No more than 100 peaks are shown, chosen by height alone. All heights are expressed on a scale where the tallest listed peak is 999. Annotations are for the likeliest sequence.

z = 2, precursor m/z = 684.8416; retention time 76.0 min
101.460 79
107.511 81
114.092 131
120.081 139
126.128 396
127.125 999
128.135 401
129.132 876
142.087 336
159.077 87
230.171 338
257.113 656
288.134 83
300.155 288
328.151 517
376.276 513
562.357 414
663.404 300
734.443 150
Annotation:
376.276	y1 +K[TMT6plex]
562.357	y2 +W
663.404	y3 +T
734.443	y4 +A
142.087	b1 +[Acetyl]-V
257.113	b2 +D
328.151	b3 +A
114.092	a1
300.155	a3
288.134	int. TW
120.081	F immonium
230.171	whole tag
126.128	reporter
127.125	reporter
128.135	reporter
129.132	reporter
Possible sequences:
1. [Acetyl]-VDAFC[Carbamidomethyl]ATWK[TMT6plex] (0.99)
Matched intensity: 96%; Backbone bonds with an ion: 7 of 8; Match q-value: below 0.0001; Order not fixed by the main ion series: F4-C5

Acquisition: Sample species: Danio rerio. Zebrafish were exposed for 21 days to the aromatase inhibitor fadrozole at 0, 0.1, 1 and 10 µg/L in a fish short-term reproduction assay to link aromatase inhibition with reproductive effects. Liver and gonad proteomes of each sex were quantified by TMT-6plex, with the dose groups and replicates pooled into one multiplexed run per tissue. Recorded for this sample: material: testis; time: 21 days exposure. Protease for the digest: trypsin. Instrument = Q Exactive.